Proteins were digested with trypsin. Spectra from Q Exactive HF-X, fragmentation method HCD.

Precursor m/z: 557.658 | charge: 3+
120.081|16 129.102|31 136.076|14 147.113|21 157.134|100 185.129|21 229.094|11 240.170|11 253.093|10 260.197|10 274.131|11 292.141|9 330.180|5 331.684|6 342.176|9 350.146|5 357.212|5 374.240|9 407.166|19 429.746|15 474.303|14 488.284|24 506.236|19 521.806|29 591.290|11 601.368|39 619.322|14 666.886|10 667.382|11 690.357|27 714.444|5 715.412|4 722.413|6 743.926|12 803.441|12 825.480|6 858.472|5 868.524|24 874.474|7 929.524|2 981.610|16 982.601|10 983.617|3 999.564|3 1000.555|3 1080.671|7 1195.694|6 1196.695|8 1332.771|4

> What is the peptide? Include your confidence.
1) AIGPHDVLAT(-18.01)LLNNLK | 90%

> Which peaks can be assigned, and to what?
y(1): 147.113
y(2): 260.197
y(3): 374.240
y(4): 488.284
y(5): 601.368
y(6): 714.444
y(8): 868.524
y(9): 981.610
y(10): 1080.671
y(11): 1195.694
y(12): 1332.771
y(12)++: 666.886
y(13)++: 715.412
y(14)++: 743.926
b(2): 185.129
b(6): 591.290
b(7): 690.357
b(8): 803.441
b(9): 874.474
y(1)-H2O: 129.102
y(3)-NH3: 357.212
a(2): 157.134
int(NN): 229.094
int(HD): 253.093
int(GPH): 292.141
int(LNN): 342.176
int(PHD): 350.146
int(GPHD): 407.166
y(12)++ 13C: 667.382
y(11) 13C: 1196.695

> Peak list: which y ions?
y1, y2, y3, y4, y5, y6, y8, y9, y10, y11, y12, y13 and y14.

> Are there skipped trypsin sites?
None present.